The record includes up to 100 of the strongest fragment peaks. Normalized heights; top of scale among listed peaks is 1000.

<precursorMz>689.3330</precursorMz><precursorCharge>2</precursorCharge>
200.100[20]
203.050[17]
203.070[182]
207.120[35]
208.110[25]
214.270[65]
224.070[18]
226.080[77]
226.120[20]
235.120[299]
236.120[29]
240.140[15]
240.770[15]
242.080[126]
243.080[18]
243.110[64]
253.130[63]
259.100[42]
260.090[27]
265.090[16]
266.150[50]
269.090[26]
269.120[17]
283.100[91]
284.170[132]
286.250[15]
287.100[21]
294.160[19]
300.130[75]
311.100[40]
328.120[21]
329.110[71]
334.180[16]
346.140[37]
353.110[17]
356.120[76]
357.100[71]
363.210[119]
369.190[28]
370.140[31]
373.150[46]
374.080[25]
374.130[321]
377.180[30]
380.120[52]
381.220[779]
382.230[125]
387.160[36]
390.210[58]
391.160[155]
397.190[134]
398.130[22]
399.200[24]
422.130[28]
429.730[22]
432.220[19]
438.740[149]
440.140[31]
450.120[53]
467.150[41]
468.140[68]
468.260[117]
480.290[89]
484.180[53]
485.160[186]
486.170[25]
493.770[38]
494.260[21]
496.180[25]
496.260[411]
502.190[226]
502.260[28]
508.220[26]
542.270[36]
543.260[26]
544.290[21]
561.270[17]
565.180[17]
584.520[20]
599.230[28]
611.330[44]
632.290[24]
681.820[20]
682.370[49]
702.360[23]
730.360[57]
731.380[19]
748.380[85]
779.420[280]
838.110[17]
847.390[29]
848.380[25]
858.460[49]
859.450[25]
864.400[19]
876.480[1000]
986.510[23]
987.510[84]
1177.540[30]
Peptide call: DSGNQPPAMVPHK
P(correct): 99%
Chemical formula: C58H92N18O19S; Monoisotopic mass: 1376.6507 Da; Precursor mass error: +0.6 ppm; Share of listed intensity explained: 68%; Taxon: Rattus norvegicus; Order not fixed by the main ion series: D1-S2, H12-K13
Fragment ions: 876.480 y8+, 381.220 y3+, 496.260 internal PPAMV, 374.130 b4+, 235.120 internal PH, 779.420 y7+, 502.190 b5+, 485.160 b5-NH3+, 203.070 b2+, 438.740 y8++, 397.190 internal PPAM, 284.170 y2+, 242.080 b3-H2O+, 363.210 y3-H2O+, 480.290 y4+, 987.510 y9-NH3+, 356.120 b4-H2O+, 300.130 internal GNQ, 357.100 b4-NH3+, 243.110 internal NQ, 390.210 y7++, 484.180 b5-H2O+, 266.150 internal PPA, 682.370 y6+, 611.330 y5+, 387.160 internal SGNQ, 260.090 b3+, 859.450 y8-NH3+, 494.260 y9-NH3++, 226.120 internal QP

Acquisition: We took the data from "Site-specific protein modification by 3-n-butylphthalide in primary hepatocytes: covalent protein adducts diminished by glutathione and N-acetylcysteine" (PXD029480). The analysed material came from Rattus norvegicus. Digest: trypsin. Run on Q Exactive HF-X.